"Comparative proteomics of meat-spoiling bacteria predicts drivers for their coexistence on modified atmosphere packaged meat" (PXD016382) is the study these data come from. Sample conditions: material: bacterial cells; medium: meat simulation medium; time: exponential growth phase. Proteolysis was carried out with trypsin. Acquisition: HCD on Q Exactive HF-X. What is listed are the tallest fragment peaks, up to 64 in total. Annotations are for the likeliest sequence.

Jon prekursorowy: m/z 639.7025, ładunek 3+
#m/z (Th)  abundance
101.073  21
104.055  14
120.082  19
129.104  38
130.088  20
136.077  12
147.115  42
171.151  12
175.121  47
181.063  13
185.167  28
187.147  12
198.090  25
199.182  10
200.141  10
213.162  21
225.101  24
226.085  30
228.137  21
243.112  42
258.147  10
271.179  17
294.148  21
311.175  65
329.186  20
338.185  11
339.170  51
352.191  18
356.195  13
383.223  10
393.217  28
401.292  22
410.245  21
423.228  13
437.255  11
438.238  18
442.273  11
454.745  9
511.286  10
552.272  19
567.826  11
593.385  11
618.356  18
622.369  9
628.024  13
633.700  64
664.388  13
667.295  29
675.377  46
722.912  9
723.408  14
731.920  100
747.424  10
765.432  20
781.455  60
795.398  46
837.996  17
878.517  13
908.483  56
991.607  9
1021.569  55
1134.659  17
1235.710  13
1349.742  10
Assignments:
y1 +K	147.115
y3 +FE	423.228
y4 +E	552.272
y5 +D	667.295
y6 +K	795.398
y7 +L	908.483
y7^2+	454.745
y8 +L	1021.569
y8^2+	511.286
y9 +L	1134.659
y9^2+	567.826
y10 +T	1235.710
y10^2+	618.356
y11 +N	1349.742
y11^2+	675.377
y12^2+ +L	731.920
y13^2+ +V	781.455
y14^2+ +I	837.996
b2 +QN	243.112
b3 +I	356.195
y1-H2O	129.104
y1-NH3	130.088
y2-H2O	258.147
y12-H2O^2+	722.912
y12-NH3^2+	723.408
b2-H2O	225.101
b2-NH3	226.085
b3-H2O	338.185
b3-NH3	339.170
b4-H2O	437.255
b4-NH3	438.238
b6-H2O	664.388
b7-H2O	765.432
b8-H2O	878.517
b9-H2O	991.607
a1	101.073
precursor-H2O^3+	633.700
int. IV-CO	185.167
int. NI-CO	200.141
int. IV	213.162
int. NI	228.137
int. LNT-H2O	311.175
int. LNT	329.186
int. LNTL	442.273
Imm-F	120.082
Matches:
1) QNIVLNTLLLKDEFEK (0.99)
Chemical formula: C87H145N21O27; Calculated monoisotopic mass: 1916.0619 Da; Intensity explained: 79%; Bond coverage: 13 of 15; Protein match: Epimerase (KII88_04610, A0AB35FYQ8); Observed mass: 1916.086 Da; Stretches of unproven order: Q1-N2, F14-E15